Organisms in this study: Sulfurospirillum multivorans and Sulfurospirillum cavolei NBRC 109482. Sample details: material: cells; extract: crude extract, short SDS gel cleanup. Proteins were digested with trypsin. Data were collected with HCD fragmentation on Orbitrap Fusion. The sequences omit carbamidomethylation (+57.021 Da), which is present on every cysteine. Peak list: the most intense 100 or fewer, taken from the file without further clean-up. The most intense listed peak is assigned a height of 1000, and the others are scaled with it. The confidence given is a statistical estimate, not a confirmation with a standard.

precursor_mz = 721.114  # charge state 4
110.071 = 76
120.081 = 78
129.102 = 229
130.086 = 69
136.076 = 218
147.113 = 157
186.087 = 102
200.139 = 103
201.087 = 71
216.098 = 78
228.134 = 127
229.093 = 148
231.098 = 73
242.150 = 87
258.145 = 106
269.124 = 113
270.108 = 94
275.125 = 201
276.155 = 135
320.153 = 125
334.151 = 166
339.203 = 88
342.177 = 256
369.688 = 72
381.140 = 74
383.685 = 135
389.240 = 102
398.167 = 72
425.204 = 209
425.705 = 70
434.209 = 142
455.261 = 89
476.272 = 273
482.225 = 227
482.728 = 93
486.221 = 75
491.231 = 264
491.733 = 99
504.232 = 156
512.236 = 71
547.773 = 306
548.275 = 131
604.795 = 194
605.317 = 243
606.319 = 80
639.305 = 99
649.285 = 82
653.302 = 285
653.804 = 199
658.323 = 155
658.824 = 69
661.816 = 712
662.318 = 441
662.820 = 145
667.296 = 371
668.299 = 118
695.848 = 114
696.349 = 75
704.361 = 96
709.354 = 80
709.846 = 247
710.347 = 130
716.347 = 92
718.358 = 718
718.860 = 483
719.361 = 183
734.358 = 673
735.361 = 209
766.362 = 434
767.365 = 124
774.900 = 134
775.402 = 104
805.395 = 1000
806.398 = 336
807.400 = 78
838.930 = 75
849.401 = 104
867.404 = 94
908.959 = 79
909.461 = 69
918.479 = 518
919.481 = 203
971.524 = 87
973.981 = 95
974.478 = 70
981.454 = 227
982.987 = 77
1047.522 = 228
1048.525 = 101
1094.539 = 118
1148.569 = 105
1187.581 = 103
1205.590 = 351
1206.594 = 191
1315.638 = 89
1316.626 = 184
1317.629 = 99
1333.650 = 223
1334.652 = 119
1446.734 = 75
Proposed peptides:
1. HHQTYVTNLNNLIQGTELAEESLEK (0.99)
Modifications: none | Calculated monoisotopic mass: 2880.4254 Da | Matched intensity: 92% | Backbone bonds with an ion: 22 of 24 | Neutral mass: 2880.427 Da | Order not shown by the fragments: Q3-T4
Identified fragments: 110.071 -> immonium H, 129.102 -> y1-H2O+, 130.086 -> y1-NH3+, 136.076 -> immonium Y, 147.113 -> y1+, 186.087 -> internal-QG, 200.139 -> internal-NL-CO, 201.087 -> internal-AE, 216.098 -> internal-TN, 228.134 -> internal-NL, 229.093 -> internal-NN, 231.098 -> internal-TE, 242.150 -> internal-IQ, 258.145 -> y2-H2O+, 275.125 -> b2+, 276.155 -> y2+, 334.151 -> b5++, 342.177 -> internal-NLN, 383.685 -> b6++, 389.240 -> y3+, 425.204 -> b7-H2O++, 425.705 -> b7-H2O++ iso1, 434.209 -> b7++, 455.261 -> internal-LNNL, 476.272 -> y4+, 482.225 -> b8-H2O++, 482.728 -> b8-H2O++ iso1, 486.221 -> b4-H2O+, 491.231 -> b8++, 491.733 -> b8++ iso1, 504.232 -> b4+, 547.773 -> b9++, 548.275 -> b9++ iso1, 604.795 -> b10++, 605.317 -> y5+, 606.319 -> y5+ iso1, 649.285 -> b5-H2O+, 653.302 -> b11-NH3++, 653.804 -> b11-NH3++ iso1, 658.323 -> y12-H2O++, 658.824 -> y12-H2O++ iso1, 661.816 -> b11++, 662.318 -> b11++ iso1, 662.820 -> b11++ iso2, 667.296 -> b5+, 668.299 -> b5+ iso1, 709.354 -> b12-H2O++, 709.846 -> b12-NH3++, 710.347 -> b12-NH3++ iso1, 716.347 -> y6-H2O+, 718.358 -> b12++, 718.860 -> b12++ iso1, 719.361 -> b12++ iso2, 734.358 -> y6+, 735.361 -> y6+ iso1, 766.362 -> b6+, 767.365 -> b6+ iso1, 774.900 -> b13++, 775.402 -> b13++ iso1, 805.395 -> y7+, 806.398 -> y7+ iso1, 807.400 -> y7+ iso2, 838.930 -> b14++, 849.401 -> b7-H2O+, 867.404 -> b7+, 908.959 -> b16-H2O++, 909.461 -> b16-H2O++ iso1, 918.479 -> y8+, 919.481 -> y8+ iso1, 973.981 -> b17-NH3++, 974.478 -> b17-NH3++ iso1, 981.454 -> b8+, 1047.522 -> y9+, 1048.525 -> y9+ iso1, 1094.539 -> b9+, 1148.569 -> y10+, 1187.581 -> y11-H2O+, 1205.590 -> y11+, 1206.594 -> y11+ iso1, 1315.638 -> y12-H2O+, 1316.626 -> y12-NH3+, 1317.629 -> y12-NH3+ iso1, 1333.650 -> y12+, 1334.652 -> y12+ iso1, 1446.734 -> y13+